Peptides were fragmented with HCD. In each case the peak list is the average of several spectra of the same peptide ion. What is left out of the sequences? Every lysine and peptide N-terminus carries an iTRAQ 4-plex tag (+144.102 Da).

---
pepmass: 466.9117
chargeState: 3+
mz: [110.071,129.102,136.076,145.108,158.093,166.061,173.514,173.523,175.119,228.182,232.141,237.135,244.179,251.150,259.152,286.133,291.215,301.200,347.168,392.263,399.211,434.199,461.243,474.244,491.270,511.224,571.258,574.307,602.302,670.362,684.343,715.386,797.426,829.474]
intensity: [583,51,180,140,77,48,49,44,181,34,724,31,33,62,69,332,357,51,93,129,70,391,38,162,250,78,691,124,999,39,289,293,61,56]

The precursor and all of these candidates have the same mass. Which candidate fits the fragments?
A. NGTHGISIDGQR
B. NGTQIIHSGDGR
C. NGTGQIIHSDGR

C
b and y ions matched in the spectrum: 2 for A, 4 for B and 12 for C.

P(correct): 0.99
Explained peaks: 175.119 y1 | 232.141 y2 | 347.168 y3 | 434.199 y4 | 571.258 y5 | 286.133 y5 2+ | 684.343 y6 | 797.426 y7 | 259.152 b1 | 474.244 b4 | 602.302 b5 | 715.386 b6 | 158.093 y1-NH3 | 574.307 a5 | 251.150 int IH | 110.071 imm. H | 145.108 cleaved tag